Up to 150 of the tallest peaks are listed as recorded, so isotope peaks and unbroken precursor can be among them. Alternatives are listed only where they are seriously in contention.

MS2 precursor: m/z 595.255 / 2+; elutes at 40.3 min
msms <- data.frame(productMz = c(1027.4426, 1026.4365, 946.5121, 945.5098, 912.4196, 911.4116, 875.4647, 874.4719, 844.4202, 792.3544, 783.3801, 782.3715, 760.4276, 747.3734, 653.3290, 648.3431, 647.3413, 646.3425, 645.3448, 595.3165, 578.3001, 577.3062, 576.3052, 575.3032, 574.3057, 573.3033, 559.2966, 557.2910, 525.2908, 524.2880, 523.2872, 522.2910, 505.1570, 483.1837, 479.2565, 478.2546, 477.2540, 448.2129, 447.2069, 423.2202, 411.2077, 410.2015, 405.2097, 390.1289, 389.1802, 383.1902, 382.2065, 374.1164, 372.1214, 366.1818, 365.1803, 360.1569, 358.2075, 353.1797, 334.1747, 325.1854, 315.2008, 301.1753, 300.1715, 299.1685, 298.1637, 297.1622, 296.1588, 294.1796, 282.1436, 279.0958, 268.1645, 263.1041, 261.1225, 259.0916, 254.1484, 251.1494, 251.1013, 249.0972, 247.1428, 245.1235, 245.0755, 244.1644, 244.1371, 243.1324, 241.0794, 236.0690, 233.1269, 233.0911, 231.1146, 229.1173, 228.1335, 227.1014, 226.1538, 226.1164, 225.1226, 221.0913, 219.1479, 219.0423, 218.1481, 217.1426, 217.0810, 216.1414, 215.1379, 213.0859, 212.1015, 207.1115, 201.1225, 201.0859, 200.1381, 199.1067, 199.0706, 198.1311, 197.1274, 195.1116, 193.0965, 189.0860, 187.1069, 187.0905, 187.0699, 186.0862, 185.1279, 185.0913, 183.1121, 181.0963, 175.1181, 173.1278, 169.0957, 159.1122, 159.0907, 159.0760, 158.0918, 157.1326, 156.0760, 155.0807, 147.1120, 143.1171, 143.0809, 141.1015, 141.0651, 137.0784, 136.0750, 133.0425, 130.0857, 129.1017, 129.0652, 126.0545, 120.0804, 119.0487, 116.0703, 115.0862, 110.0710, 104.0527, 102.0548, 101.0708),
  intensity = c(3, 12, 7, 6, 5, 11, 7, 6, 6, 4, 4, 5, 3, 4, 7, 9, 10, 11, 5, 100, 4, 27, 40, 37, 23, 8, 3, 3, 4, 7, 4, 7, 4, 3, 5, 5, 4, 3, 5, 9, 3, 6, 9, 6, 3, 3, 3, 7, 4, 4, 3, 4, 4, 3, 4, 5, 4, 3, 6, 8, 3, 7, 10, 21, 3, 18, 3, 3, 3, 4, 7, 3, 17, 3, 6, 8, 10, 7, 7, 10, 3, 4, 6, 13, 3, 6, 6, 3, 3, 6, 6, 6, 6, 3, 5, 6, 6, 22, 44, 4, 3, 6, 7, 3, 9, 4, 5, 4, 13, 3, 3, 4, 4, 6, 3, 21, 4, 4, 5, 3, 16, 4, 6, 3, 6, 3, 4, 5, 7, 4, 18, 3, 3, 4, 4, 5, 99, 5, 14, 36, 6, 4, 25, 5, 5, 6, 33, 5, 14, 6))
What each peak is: 147.1120 (y1) | 294.1796 (y2) | 423.2202 (y3) | 522.2910 (y4) | 653.3290 (y5) | 782.3715 (y6) | 911.4116 (y7) | 1026.4365 (y8) | 279.0958 (b2) | 129.1017 (y1-H2O) | 130.0857 (y1-NH3) | 405.2097 (y3-H2O) | 447.2069 (y7-H2O^2) | 390.1289 (b3-H2O) | 251.1013 (a2) | 360.1569 (int. EMV) | 374.1164 (int. DEE) | 505.1570 (int. DEEM) | 102.0548 (E immonium) | 104.0527 (M immonium) | 120.0804 (F immonium) | 136.0750 (Y immonium) | 137.0784 (Y immonium isotope) | 783.3801 (y6 isotope) | 912.4196 (y7 isotope) | 1027.4426 (y8 isotope)
Proposed peptide: YDEEMVEFK (confidence 99%)
Modified residues: none
Elemental formula: C53H76N10O19S
Theoretical neutral mass: 1188.5009 Da
Share of listed intensity explained: 28%
Backbone bonds with an ion: 8 of 8
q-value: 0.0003
Protein: Transcription factor A, mitochondrial-like (LOC116297037, A0A6P8I7K1)
Specificity: one end was not made by the enzyme

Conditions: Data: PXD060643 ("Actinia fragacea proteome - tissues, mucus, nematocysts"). Source organism: Actinia fragacea. The sample: extract: SDT buffer protein extract, trypsin digest. The protease used was trypsin. Fragment spectra were generated by HCD and measured on Q Exactive HF.